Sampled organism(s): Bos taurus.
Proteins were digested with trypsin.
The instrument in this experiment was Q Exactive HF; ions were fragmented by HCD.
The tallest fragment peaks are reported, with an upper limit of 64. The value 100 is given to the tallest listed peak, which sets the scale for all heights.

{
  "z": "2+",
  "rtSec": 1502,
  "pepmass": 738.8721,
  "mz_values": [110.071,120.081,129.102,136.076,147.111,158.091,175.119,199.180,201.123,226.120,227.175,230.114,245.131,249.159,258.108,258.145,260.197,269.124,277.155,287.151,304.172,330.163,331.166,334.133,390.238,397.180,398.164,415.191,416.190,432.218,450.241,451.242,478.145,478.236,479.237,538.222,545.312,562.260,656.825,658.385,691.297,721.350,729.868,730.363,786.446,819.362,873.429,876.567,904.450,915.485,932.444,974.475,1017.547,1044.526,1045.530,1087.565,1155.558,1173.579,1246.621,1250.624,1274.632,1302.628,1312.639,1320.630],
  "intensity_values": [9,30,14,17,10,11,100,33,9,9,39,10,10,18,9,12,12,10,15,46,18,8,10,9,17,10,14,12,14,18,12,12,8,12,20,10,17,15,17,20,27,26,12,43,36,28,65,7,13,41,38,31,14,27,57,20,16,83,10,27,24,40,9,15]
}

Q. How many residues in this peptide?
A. 11 residues.

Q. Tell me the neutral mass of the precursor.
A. Taking the proton mass 1.00728 off the m/z and then multiplying by 2 gives 1475.730 Da.

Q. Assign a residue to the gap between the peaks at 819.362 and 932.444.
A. Peak-to-peak difference 113.082; matches leucine or isoleucine (L/I), residue mass 113.084.

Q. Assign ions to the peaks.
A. 175.119 -> y1 +R, 432.218 -> y3 +QE, 545.312 -> y4 +L, 658.385 -> y5 +L, 786.446 -> y6 +Q, 915.485 -> y7 +E, 1044.526 -> y8 +E, 304.172 -> b2 +FR, 562.260 -> b4 +EE, 691.297 -> b5 +E, 819.362 -> b6 +Q, 932.444 -> b7 +L, 1045.530 -> b8 +L, 1173.579 -> b9 +Q, 1302.628 -> b10 +E, 158.091 -> y1-NH3, 415.191 -> y3-NH3, 1312.639 -> y10-NH3, 656.825 -> y10-NH3++, 287.151 -> b2-NH3, 416.190 -> b3-NH3, 1155.558 -> b9-H2O, 904.450 -> a7, 1274.632 -> a10, 729.868 -> p-H2O++, 730.363 -> p-NH3++, 199.180 -> int(LL-CO), 227.175 -> int(LL), 230.114 -> int(EQ-CO), 258.108 -> int(EQ), 120.081 -> imm(F)

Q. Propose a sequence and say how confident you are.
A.
#1 FREEEQLLQER, 0.99

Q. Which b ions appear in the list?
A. b2, b4, b5, b6, b7, b8, b9 and b10.

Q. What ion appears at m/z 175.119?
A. Assignment for m/z 175.119: y1, i.e. the last residue (R), charge 1+.

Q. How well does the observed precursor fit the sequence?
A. The mass error is -4.9 ppm, as the calculated m/z is 738.8757.